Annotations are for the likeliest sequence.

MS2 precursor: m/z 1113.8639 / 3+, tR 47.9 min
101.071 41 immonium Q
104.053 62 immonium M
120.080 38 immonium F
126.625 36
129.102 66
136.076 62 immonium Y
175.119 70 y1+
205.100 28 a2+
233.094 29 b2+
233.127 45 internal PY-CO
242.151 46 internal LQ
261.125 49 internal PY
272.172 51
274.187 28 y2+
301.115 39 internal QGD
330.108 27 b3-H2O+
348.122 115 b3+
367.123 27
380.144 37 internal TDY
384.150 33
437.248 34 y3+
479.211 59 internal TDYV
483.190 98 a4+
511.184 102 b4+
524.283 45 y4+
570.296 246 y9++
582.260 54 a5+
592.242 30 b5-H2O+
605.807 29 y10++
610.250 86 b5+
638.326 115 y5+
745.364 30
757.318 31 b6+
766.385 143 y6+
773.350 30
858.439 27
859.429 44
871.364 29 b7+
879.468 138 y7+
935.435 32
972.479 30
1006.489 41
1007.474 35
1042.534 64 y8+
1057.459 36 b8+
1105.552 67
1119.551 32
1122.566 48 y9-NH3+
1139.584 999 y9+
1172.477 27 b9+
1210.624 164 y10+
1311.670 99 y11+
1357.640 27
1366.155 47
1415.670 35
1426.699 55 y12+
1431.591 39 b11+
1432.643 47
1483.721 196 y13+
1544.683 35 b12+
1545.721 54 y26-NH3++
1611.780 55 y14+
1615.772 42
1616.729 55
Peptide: MTDYVFNWDKMLALQGDTAPYLQNSYVR
Posterior probability: 0.99
Theoretical neutral mass: 3338.5740 Da; Cleavages seen: 24 of 27; From protein: Arginine--tRNA ligase (argS, B2UPU8); Location: 449-476

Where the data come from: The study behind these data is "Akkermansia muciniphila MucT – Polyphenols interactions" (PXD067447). The sample is from Akkermansia muciniphila ATCC BAA-835. Experimental condition: strain: MucT (ATCC BAA-835); material: cells; medium: basal medium; treatment: vehicle control; time: 12 h. Proteins were subjected to digestion with trypsin. Peptides were fragmented with HCD and the spectra were recorded on Orbitrap Exploris 480.